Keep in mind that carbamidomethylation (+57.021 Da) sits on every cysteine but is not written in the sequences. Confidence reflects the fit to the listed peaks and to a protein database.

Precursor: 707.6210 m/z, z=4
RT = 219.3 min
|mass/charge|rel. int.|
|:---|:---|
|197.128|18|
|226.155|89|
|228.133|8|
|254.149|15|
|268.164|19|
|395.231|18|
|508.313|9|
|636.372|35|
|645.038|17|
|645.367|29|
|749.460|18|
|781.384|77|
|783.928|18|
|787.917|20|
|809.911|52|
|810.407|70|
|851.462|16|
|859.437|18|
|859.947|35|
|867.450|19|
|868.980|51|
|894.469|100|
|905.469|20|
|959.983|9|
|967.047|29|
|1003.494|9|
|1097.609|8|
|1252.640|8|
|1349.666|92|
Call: LN[Deamidated]GYLHAVAALEPKPDSDWLQLTFK
Chance of being right: 65%
Ions assigned: 395.231 (y3) | 508.313 (y4) | 636.372 (y5) | 749.460 (y6) | 787.917 (y13 2+) | 894.469 (b24 3+) | 905.469 (y24 3+) | 1252.640 (y10) | 1349.666 (y11)

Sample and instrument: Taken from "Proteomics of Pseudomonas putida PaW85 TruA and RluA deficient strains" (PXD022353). Origin (species): Pseudomonas putida KT2440. Sample conditions: strain: PaW85 (KT2440 isogenic); material: whole cells; genotype: wild type; medium: M9 glucose + casamino acids; time: mid-log phase. Protease for the digest: trypsin. The instrument used was LTQ Orbitrap XL.